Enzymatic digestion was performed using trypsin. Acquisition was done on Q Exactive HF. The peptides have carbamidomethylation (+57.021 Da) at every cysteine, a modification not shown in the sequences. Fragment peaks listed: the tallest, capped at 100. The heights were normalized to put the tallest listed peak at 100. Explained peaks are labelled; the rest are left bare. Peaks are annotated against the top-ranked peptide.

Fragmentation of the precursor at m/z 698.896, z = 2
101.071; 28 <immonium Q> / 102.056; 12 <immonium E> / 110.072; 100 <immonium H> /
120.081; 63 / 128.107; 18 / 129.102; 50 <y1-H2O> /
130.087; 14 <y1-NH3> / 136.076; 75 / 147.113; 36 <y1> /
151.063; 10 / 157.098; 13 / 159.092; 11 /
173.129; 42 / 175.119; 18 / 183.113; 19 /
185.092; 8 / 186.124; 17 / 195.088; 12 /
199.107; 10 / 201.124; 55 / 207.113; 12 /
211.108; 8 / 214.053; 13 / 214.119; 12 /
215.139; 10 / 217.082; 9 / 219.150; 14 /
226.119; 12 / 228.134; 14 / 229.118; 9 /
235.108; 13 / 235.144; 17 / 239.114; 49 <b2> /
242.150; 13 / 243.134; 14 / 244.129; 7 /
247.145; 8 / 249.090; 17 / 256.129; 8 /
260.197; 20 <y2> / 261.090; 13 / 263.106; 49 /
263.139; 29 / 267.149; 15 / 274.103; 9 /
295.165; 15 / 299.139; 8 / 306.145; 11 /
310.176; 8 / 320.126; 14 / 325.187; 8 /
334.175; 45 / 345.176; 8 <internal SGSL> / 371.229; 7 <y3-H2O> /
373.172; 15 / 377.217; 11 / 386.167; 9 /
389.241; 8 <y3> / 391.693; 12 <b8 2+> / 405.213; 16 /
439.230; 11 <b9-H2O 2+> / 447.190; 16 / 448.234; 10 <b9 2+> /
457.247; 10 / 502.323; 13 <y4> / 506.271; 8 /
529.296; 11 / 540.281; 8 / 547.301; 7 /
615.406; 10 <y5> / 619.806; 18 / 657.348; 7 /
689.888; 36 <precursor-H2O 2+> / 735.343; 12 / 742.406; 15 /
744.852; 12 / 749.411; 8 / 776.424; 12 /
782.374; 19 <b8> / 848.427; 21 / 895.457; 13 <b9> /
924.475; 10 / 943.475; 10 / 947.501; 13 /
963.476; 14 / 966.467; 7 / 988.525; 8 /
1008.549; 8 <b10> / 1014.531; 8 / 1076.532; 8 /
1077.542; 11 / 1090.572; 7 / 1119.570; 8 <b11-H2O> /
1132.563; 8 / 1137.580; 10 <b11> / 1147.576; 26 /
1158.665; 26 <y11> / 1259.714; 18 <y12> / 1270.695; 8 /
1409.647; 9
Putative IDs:
1. HTSGSLQAILELK: 0.99
Modifications: none
Intensity explained: 31%
Cleavages seen: 7 of 12
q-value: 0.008